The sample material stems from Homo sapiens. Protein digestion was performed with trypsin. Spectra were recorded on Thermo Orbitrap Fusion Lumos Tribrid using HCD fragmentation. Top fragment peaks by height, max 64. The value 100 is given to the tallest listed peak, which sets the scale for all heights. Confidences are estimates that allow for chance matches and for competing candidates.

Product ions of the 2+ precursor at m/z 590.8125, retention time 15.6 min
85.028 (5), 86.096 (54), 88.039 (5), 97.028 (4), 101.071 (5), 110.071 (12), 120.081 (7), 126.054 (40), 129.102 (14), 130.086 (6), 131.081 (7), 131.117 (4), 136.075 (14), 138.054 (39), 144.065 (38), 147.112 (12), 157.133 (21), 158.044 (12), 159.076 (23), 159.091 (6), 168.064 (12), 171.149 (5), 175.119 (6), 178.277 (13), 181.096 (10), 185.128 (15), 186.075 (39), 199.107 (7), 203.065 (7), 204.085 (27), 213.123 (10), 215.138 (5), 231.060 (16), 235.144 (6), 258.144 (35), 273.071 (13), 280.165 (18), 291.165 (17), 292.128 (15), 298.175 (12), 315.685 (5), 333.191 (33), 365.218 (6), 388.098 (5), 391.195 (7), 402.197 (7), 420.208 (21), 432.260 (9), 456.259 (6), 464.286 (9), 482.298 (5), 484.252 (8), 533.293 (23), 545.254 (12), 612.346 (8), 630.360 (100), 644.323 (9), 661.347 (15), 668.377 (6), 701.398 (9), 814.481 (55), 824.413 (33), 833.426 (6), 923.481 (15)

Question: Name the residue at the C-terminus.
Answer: Lysine [K].

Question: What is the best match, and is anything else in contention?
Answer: TGVVYQIEGSK
Chance of being right: 99%
Alternative assignments: none found

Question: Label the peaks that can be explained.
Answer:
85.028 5 unassigned
86.096 54 immonium L/I
88.039 5 unassigned
97.028 4 unassigned
101.071 5 immonium Q
110.071 12 unassigned
120.081 7 unassigned
126.054 40 unassigned
129.102 14 y1-18
130.086 6 y1-17
131.081 7 a2
131.117 4 unassigned
136.075 14 immonium Y
138.054 39 unassigned
144.065 38 unassigned
147.112 12 y1
157.133 21 unassigned
158.044 12 unassigned
159.076 23 b2
159.091 6 unassigned
168.064 12 unassigned
171.149 5 unassigned
175.119 6 unassigned
178.277 13 unassigned
181.096 10 unassigned
185.128 15 unassigned
186.075 39 unassigned
199.107 7 unassigned
203.065 7 unassigned
204.085 27 unassigned
213.123 10 unassigned
215.138 5 unassigned
231.060 16 unassigned
235.144 6 unassigned
258.144 35 b3
273.071 13 unassigned
280.165 18 unassigned
291.165 17 y3
292.128 15 unassigned
298.175 12 unassigned
315.685 5 unassigned
333.191 33 unassigned
365.218 6 unassigned
388.098 5 unassigned
391.195 7 int(VYQ)
402.197 7 y4-18
420.208 21 y4
432.260 9 unassigned
456.259 6 unassigned
464.286 9 unassigned
482.298 5 unassigned
484.252 8 unassigned
533.293 23 y5
545.254 12 unassigned
612.346 8 unassigned
630.360 100 unassigned
644.323 9 y6-17
661.347 15 y6
668.377 6 unassigned
701.398 9 unassigned
814.481 55 unassigned
824.413 33 y7
833.426 6 unassigned
923.481 15 y8